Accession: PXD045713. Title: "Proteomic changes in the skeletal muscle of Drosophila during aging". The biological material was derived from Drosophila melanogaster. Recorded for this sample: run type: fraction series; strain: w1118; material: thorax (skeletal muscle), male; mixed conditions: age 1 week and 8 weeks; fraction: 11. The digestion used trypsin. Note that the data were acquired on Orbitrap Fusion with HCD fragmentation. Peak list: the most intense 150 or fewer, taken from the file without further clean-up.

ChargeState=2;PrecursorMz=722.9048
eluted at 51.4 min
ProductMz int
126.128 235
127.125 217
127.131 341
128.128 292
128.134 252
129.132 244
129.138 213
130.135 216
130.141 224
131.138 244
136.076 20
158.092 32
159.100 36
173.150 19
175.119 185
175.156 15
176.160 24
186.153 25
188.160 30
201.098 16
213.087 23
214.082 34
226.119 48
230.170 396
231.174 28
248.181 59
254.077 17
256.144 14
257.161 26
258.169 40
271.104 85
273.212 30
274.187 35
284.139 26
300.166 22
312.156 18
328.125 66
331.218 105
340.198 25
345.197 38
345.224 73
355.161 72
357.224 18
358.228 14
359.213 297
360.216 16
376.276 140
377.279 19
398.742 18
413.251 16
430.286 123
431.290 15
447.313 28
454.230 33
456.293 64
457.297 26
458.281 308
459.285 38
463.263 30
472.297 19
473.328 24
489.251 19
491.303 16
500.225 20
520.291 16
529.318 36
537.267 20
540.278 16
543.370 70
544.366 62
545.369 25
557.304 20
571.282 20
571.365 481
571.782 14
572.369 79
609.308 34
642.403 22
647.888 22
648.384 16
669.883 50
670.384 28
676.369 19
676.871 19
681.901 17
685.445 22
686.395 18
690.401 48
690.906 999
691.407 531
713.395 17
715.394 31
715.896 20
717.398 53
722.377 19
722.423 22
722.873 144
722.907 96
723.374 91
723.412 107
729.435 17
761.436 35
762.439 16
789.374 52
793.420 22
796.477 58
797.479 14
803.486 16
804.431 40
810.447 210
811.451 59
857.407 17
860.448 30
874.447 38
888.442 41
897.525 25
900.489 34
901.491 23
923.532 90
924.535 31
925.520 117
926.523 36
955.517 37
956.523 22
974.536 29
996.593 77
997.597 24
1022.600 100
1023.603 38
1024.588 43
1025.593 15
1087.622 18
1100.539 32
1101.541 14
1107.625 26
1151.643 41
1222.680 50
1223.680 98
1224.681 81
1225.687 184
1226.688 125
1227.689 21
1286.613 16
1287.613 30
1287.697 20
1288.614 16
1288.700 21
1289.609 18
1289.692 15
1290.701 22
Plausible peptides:
1. [+229.1629]-EVLPQEVM[+15.9949]VR 0.99
Modifications: a TMT 6/10/11-plex tag on the N-terminus and oxidation on M8; Formula: C60[13C]4H110N15[15N]O19S; Calculated mass: 1443.7958 Da; Precursor mass error: -0.5 ppm; Backbone bonds with an ion: 8 of 9; Protein: Fatty acid synthase (FASN2, M9PB21); Protein positions: 2138-2147; Protein's organism: Drosophila melanogaster; Neutral mass: 1443.795 Da; Order not shown by the fragments: P4-Q5
Annotated peaks: [(126.128, "reporter"), (127.125, "reporter"), (127.131, "reporter"), (128.128, "reporter"), (128.134, "reporter"), (129.132, "reporter"), (129.138, "reporter"), (130.135, "reporter"), (130.141, "reporter"), (131.138, "reporter"), (158.092, "y1-NH3+"), (175.119, "y1+"), (230.170, "intact tag"), (231.174, "intact tag isotope"), (257.161, "y2-NH3+"), (274.187, "y2+"), (331.218, "a1+"), (355.161, "internal PQE"), (357.224, "y3-CH4SO+"), (359.213, "b1+"), (360.216, "b1+ isotope"), (430.286, "a2+"), (431.290, "a2+ isotope"), (454.230, "internal PQEV"), (456.293, "y4-CH4SO+"), (457.297, "y4-CH4SO+ isotope"), (458.281, "b2+"), (459.285, "b2+ isotope"), (520.291, "y4+"), (543.370, "a3+"), (571.365, "b3+"), (572.369, "b3+ isotope"), (690.906, "p-CH4SO++"), (691.407, "p-CH4SO++ isotope"), (713.395, "y6-CH4SO+"), (722.907, "p++"), (723.412, "p++ isotope"), (796.477, "b5+"), (797.479, "b5+ isotope"), (810.447, "y7-CH4SO+"), (811.451, "y7-CH4SO+ isotope"), (874.447, "y7+"), (897.525, "a6+"), (923.532, "y8-CH4SO+"), (924.535, "y8-CH4SO+ isotope"), (925.520, "b6+"), (926.523, "b6+ isotope"), (996.593, "a7+"), (997.597, "a7+ isotope"), (1022.600, "y9-CH4SO+"), (1023.603, "y9-CH4SO+ isotope"), (1024.588, "b7+"), (1025.593, "b7+ isotope"), (1107.625, "b8-CH4SO+")]